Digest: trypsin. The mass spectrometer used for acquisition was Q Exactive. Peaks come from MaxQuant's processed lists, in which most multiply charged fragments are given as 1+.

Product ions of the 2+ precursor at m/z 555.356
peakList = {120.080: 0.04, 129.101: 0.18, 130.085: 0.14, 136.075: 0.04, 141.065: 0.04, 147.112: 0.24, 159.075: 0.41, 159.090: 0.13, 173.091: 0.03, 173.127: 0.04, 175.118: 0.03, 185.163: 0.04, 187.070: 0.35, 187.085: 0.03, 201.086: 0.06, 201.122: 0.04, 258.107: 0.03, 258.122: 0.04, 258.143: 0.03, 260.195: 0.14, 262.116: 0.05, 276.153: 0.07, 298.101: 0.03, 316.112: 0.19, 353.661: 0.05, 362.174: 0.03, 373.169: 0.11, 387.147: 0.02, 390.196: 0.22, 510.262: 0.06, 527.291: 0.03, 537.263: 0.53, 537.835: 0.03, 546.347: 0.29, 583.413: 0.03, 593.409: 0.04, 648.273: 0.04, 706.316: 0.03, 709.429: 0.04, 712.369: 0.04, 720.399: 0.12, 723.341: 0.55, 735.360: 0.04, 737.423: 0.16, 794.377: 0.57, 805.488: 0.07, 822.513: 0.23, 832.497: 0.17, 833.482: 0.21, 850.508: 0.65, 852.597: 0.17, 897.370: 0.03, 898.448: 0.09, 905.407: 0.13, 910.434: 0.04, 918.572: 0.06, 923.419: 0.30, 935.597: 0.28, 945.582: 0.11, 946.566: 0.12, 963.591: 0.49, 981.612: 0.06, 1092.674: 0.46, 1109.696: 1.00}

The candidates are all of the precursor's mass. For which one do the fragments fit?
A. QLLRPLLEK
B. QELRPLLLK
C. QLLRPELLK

Candidate B. Per candidate, the matched b and y ions number 3 for A, 9 for B and 5 for C.

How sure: 0.99
Ion assignments: 147.112 (y1); 260.195 (y2); 583.413 (y5); 852.597 (y7); 258.107 (b2); 527.291 (b4); 737.423 (b6); 850.508 (b7); 963.591 (b8); 129.101 (y1-H2O); 130.085 (y1-NH3); 510.262 (b4-NH3); 720.399 (b6-NH3); 832.497 (b7-H2O); 833.482 (b7-NH3); 945.582 (b8-H2O); 946.566 (b8-NH3); 709.429 (a6); 822.513 (a7); 935.597 (a8); 546.347 (parent-H2O^2+); 1109.696 (parent)